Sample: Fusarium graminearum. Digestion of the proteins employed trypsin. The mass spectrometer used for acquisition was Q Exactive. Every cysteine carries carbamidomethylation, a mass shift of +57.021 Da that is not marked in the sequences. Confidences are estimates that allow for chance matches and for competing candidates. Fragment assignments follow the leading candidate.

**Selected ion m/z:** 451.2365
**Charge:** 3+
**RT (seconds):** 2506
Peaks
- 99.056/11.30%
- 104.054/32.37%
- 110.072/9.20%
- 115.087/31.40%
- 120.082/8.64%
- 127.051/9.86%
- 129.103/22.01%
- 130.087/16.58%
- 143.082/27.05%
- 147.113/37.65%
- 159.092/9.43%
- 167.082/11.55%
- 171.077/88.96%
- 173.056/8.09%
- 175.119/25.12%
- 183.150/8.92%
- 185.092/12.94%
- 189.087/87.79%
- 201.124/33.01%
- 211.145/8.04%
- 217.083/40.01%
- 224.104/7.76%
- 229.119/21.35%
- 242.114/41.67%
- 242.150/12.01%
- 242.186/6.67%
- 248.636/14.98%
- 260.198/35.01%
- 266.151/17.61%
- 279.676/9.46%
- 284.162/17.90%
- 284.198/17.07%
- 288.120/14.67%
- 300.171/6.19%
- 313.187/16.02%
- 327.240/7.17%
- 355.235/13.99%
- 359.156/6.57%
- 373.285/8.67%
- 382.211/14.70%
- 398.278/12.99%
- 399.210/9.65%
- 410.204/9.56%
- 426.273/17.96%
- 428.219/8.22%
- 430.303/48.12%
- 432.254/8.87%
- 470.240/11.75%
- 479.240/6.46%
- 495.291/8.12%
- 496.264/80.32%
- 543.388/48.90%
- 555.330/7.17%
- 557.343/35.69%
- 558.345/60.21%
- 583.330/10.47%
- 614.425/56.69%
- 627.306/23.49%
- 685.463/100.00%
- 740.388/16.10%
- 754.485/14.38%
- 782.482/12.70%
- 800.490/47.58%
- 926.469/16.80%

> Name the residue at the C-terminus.
Arginine, symbol R.

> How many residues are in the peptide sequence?
A total of 12 residues.

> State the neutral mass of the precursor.
From (m/z − 1.00728) × 3 we get 1350.688 Da.

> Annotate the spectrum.
y4 496.264, imm. M 104.054, a2 115.087, b2 143.082, y1 175.119, y5 627.306, int(PSV) 284.162, int(PSV-H2O) 266.151, y7 926.469, y6 740.388, y4++ 248.636, int(PSVW) 470.240, int(PSVWL) 583.330, y3 399.210, imm. W 159.092, imm. H 110.072, y4-NH3 479.240

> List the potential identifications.
AAPSVWLMPSHR
Confidence: 0.99
Runners-up: -

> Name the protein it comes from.
Cytochrome b561 domain-containing protein (FUG_LOCUS35118, A0A4E9D2Q4, Gibberella zeae), residues 853 to 864.